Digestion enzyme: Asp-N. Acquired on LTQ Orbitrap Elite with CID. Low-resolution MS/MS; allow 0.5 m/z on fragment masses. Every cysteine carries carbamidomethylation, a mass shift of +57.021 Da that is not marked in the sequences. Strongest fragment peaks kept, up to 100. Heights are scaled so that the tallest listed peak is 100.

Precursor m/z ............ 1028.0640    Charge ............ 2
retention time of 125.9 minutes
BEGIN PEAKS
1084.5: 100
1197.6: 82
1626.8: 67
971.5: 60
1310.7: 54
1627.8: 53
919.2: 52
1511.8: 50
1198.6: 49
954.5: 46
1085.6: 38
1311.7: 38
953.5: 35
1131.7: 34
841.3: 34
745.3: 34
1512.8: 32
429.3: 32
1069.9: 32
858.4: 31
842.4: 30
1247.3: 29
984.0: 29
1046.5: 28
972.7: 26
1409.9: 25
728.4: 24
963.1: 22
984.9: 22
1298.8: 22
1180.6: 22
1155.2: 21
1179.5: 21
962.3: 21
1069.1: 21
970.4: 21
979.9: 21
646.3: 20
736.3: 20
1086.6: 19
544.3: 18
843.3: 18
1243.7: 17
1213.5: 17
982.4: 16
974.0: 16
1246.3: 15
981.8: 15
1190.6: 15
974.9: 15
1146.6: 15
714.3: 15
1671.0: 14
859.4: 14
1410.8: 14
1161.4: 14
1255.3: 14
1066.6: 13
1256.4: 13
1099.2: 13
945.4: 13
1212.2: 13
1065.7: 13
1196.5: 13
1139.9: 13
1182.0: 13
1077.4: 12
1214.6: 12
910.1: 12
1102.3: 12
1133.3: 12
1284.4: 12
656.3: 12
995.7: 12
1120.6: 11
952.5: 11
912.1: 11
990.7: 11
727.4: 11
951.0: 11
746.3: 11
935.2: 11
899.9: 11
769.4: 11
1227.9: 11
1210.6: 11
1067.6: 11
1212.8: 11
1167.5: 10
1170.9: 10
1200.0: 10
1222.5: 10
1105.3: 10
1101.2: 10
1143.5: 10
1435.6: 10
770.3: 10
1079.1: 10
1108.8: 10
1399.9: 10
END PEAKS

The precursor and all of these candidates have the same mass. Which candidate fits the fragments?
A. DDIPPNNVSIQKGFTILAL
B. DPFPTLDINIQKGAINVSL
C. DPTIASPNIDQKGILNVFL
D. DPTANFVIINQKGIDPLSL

The answer is DPTANFVIINQKGIDPLSL, option D. Match counts for b and y ions: 8 for A, 4 for B, 4 for C and 20 for D.

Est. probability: 0.99
Peak identities:
- y4, 429.3
- y5, 544.3
- y7, 714.3
- y10, 1084.5
- y11, 1197.6
- y12, 1310.7
- y13, 1409.9
- y15, 1671.0
- b6, 646.3
- b7, 745.3
- b8, 858.4
- b9, 971.5
- b11, 1213.5
- b14, 1511.8
- b15, 1626.8
- b17^2, 919.2
- y9-H2O, 952.5
- y10-H2O, 1066.6
- y11-NH3, 1180.6
- b7-H2O, 727.4
- b8-NH3, 841.3
- b9-H2O or y9-NH3, 953.5
- b7 M+1, 746.3
- b8 M+1, 859.4
- b9 M+1, 972.7
- y10-H2O M+1, 1067.6
- y11 M+1, 1198.6
- b11 M+1, 1214.6
- y12 M+1, 1311.7
- y13 M+1, 1410.8
- b14 M+1, 1512.8
- b15 M+1, 1627.8